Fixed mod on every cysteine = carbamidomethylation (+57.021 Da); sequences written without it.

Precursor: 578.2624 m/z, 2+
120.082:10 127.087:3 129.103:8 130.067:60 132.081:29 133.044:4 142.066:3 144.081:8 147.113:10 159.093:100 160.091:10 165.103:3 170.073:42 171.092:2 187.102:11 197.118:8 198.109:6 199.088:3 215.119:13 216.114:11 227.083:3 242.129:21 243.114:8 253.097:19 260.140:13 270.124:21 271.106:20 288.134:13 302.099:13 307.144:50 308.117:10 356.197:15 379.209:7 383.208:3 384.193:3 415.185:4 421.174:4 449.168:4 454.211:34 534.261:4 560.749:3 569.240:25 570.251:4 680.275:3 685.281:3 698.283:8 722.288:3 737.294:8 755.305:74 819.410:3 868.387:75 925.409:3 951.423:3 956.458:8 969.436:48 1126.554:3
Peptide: WTLGEDFCK
Conf.: 0.99
Molecular formula: C52H74N12O16S
Calculated mass: 1154.5066 Da
Error: +3.1 ppm
Cleavages seen: 8 of 8
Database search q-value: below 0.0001
Protein: Vitamin B12-dependent ribonucleotide reductase (BruAb1_1048, Q57D87)
Stretches of unproven order: none
Explained peaks: imm. F (120.082), y1-H2O (129.103), imm. C(cam) (133.044), y1 (147.113), imm. W (159.093), a2 (260.140), b2-H2O (270.124), b2 (288.134), int GED (302.099), y2 (307.144), b3-H2O (383.208), int LGED (415.185), int GEDF (449.168), y3 (454.211), y4 (569.240), y5-H2O (680.275), y5 (698.283), y6-H2O (737.294), y6 (755.305), y7 (868.387), y8-H2O (951.423), y8 (969.436)

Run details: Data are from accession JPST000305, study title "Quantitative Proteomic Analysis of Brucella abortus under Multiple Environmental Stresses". The specimen is from Brucella abortus. Recorded for this sample: strain: 104-M; material: cells. The digest was prepared with trypsin. The measurements were made on Q Exactive.